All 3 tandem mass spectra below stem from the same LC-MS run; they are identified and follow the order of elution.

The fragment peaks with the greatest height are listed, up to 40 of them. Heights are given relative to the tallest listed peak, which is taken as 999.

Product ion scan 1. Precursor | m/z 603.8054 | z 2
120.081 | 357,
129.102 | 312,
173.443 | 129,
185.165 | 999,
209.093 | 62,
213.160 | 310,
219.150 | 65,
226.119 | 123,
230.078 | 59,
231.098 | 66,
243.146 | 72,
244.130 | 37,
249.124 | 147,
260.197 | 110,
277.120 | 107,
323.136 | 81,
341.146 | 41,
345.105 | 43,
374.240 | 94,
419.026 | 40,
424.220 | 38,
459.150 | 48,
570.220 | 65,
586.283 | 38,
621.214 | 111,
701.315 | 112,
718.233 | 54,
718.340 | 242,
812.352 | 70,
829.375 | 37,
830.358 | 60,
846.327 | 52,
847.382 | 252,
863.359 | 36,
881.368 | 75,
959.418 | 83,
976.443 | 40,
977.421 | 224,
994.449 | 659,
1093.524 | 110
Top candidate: LVFEDNDNKL (99%)
Modifications: none
From protein: Plakophilin-2 (PKP2, Q99959)
Taxon: Homo sapiens
Assignments: 260.197 (y2), 374.240 (y3), 847.382 (y7), 994.449 (y8), 1093.524 (y9), 213.160 (b2), 718.340 (b6), 829.375 (y7-18), 830.358 (y7-17), 976.443 (y8-18), 977.421 (y8-17), 586.283 (b5-18), 701.315 (b6-17), 185.165 (a2), 230.078 (DN internal), 243.146 (NK internal), 249.124 (FE-28 internal), 277.120 (FE internal), 345.105 (DND internal), 459.150 (DNDN internal), 120.081 (immonium F)

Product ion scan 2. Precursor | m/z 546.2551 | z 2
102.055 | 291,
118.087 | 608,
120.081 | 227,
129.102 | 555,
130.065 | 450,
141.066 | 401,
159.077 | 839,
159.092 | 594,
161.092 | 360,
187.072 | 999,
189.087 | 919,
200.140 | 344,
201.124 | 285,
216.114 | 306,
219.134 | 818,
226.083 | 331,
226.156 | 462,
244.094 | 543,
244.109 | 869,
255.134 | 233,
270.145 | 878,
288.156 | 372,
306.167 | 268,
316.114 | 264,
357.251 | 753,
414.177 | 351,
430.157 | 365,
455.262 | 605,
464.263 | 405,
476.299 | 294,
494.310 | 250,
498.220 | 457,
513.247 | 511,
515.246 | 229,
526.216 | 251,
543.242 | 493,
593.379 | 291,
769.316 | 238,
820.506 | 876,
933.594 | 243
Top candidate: GEENIGWSTV (99%)
Modifications: none
From protein: U4/U6.U5 tri-snRNP-associated protein 1 (SART1, O43290)
Taxon: Homo sapiens
Assignments: 118.087 (y1), 219.134 (y2), 306.167 (y3), 187.072 (b2), 316.114 (b3), 430.157 (b4), 543.242 (b5), 201.124 (y2-18), 288.156 (y3-18), 526.216 (b5-17), 769.316 (b7-17), 159.077 (a2), 515.246 (a5), 102.055 (immonium E), 159.092 (immonium W)
Likely co-fragmented peptide: GTINIVHPKL/2 at m/z 546.33, with 357.251 (y3), 494.310 (y4), 593.379 (y5), 820.506 (y7), 933.594 (y8)

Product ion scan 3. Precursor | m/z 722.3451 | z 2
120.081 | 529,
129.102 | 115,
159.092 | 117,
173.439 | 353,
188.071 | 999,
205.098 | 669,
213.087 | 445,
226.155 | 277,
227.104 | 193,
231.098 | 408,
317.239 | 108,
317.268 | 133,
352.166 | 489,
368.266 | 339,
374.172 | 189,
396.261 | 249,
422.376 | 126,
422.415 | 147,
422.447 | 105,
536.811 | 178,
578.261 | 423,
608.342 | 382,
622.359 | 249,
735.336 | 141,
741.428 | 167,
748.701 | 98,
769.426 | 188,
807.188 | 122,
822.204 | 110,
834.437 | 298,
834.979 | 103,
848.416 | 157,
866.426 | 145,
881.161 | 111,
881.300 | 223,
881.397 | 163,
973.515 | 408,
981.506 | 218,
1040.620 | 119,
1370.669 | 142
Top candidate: EEPDPKGIPEFW (90%)
Modifications: none
From protein: Nucleosome assembly protein 1-like 4 (NAP1L4, Q99733)
Taxon: Homo sapiens
Assignments: 205.098 (y1), 352.166 (y2), 578.261 (y4), 973.515 (y8), 866.426 (b8), 735.336 (b7-18), 848.416 (b8-18), 231.098 (a2), 374.172 (PEF internal), 396.261 (PKGI internal), 608.342 (PDPKGI internal), 622.359 (PKGIPE internal), 120.081 (immonium F), 159.092 (immonium W)

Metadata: In terms of species, the sample is from Homo sapiens. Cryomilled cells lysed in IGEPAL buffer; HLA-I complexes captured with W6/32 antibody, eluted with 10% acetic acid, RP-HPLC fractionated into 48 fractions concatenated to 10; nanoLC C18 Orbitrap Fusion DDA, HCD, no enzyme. These peptides were analyzed without prior protease digestion. Instrument: Orbitrap Fusion.